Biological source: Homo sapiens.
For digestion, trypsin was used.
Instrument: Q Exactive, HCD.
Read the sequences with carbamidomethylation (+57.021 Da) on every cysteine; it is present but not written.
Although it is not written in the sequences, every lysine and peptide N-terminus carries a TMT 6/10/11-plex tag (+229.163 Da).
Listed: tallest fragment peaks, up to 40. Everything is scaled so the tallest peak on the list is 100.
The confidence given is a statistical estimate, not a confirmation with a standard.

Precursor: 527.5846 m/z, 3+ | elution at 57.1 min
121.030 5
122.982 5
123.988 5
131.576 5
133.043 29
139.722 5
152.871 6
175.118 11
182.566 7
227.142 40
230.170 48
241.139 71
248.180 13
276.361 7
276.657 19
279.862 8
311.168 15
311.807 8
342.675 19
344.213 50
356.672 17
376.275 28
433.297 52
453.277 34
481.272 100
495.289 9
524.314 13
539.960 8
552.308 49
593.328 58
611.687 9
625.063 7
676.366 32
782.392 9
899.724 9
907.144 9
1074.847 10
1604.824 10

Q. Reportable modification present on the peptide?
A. Yes - oxidation on M6.

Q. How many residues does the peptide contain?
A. The peptide has 9 residues.

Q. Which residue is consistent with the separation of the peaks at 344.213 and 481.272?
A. Spacing 137.059 -> histidine (H), residue mass 137.059.

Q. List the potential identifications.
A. {"NHACEM[Oxidation]CGK": 0.99}

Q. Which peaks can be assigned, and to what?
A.
133.043,immonium C(cam)
230.170,whole tag
241.139,b_2++
276.657,b_3++
344.213,b_1
356.672,b_4++
376.275,y_1
433.297,y_2
453.277,a_2
481.272,b_2
524.314,a_3
552.308,b_3
593.328,y_3
676.366,y_4-CH4SO

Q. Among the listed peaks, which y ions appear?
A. y1, y2 and y3.

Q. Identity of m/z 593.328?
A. m/z 593.328 is y_3: the last 3 residues (CGK), charge 1+.

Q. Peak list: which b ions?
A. b1, b2, b3 and b4.